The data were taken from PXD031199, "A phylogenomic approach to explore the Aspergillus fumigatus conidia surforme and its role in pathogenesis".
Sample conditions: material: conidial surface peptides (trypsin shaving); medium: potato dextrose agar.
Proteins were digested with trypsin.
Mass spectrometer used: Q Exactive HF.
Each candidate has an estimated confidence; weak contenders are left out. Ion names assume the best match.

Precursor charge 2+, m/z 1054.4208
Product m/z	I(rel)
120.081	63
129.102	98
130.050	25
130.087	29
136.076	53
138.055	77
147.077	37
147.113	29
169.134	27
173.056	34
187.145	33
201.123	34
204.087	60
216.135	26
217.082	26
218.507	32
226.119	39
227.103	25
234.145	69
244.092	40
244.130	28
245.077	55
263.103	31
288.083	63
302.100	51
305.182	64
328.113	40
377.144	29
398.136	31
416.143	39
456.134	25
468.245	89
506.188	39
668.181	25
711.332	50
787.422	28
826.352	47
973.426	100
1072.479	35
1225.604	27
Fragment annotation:
y1	147.113
y2	234.145
y3	305.182
y4	468.245
y6	711.332
y7	826.352
y8	973.426
b2	173.056
b3	288.083
y1-H2O	129.102
y1-NH3	130.087
y2-H2O	216.135
b5-H2O	456.134
internal DE-CO	217.082
internal NE	244.092
internal DE	245.077
internal DF	263.103
internal DEG	302.100
internal FDN	377.144
internal DEGN	416.143
internal FDNE	506.188
imm F	120.081
imm Y	136.076
Candidate: GDDEGNDADFVFDNEYASK (confidence 99%)
Modified residues: none
Mass error: -0.9 ppm
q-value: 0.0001
Measured neutral mass: 2106.827 Da
Termini: one end was not made by the enzyme
Order not fixed by the main ion series: G1-D2, E4-V11, N14-E15